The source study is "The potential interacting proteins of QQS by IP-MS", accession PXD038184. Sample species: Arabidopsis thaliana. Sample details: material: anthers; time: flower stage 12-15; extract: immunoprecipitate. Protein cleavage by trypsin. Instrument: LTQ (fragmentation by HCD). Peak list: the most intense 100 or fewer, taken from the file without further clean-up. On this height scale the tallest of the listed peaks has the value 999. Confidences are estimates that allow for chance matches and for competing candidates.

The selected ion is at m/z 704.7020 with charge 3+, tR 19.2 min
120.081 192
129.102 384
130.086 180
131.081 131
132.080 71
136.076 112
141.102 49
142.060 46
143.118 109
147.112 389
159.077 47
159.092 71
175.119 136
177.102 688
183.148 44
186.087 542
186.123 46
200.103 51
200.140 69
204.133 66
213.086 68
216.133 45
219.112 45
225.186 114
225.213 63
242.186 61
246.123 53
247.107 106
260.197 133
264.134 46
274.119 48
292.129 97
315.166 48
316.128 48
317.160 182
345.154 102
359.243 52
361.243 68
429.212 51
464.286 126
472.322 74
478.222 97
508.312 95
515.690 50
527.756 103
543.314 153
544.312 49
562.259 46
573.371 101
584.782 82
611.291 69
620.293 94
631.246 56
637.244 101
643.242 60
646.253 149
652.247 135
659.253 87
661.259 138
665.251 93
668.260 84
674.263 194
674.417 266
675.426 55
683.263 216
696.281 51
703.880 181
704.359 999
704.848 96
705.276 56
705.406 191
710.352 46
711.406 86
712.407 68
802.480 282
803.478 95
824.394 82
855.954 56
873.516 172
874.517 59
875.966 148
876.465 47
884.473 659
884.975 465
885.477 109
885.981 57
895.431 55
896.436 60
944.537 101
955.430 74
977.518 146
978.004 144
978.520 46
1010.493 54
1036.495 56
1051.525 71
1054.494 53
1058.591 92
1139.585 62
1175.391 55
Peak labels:
y1 +R	175.119
y3 +LA	359.243
y4 +L	472.322
y5 +T	573.371
y6 +T	674.417
y7 +Q	802.480
y8 +A	873.516
y9 +A	944.537
y10 +N	1058.591
y16^2	855.954
y17^2 +G	884.473
y18^2 +W	977.518
b1 +[+57.0215]-T	159.077
b2 +W	345.154
b8	955.430
b8^2	478.222
b9 +V	1054.494
b9^2	527.756
b10^2 +N	584.782
b11^2 +A	620.293
y17-17^2	875.966
b9-18	1036.495
b11-18^2	611.291
a1	131.081
a2	317.160
immonium W	159.092
y6 isotope	675.426
y7 isotope	803.478
y8 isotope	874.517
y17-17^2 isotope	876.465
y17^2 isotope	884.975
y17^2 2nd isotope	885.477
y17^2 3rd isotope	885.981
Peptide candidates:
1. [+57.0215]-TWGGRPENVNAAQTTLLAR - 80%
2. something else - 20%